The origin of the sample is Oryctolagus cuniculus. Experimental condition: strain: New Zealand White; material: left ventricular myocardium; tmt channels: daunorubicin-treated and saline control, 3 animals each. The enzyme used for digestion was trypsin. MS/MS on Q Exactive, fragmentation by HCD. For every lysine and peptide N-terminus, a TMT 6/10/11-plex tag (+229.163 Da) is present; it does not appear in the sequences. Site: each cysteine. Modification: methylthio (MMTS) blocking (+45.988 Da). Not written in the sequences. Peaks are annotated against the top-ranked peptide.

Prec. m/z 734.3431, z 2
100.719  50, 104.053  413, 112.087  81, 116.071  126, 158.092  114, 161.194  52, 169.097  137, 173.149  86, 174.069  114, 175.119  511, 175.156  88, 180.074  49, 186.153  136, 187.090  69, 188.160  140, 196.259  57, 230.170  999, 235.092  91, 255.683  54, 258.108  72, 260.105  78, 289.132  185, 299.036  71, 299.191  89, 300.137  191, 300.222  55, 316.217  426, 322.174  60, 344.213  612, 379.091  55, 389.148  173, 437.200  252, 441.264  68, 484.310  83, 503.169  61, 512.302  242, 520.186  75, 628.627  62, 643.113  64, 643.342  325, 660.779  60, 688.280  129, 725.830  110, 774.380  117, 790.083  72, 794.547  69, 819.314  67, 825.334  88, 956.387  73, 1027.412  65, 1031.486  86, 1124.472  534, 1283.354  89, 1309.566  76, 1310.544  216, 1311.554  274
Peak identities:
175.119: y1 +R
437.200: y3 +MM
825.334: y6 +MQE
956.387: y7 +M
1027.412: y8 +A
1124.472: y9 +P
344.213: b1 +N
441.264: b2 +P
512.302: b3 +A
643.342: b4 +M
774.380: b5 +M
1031.486: b7 +QE
158.092: y1-NH3
289.132: y2-NH3
316.217: a1
484.310: a3
725.830: precursor-NH3²⁺
169.097: PA internal
258.108: QE internal
260.105: MQ internal
300.137: PAM internal
389.148: MQE internal
520.186: MMQE internal
688.280: PAMMQE internal
104.053: M immonium
112.087: R-NH3 immonium
230.170: whole tag
Interpretation: NPAMMQEMMR - 99%
Chemical formula: C56[13C]4H103N16[15N]O17S4
Theoretical neutral mass: 1466.6705 Da
Precursor error: +0.8 ppm
Cleavages seen: 7 of 9
Order not fixed by the main ion series: Q6-E7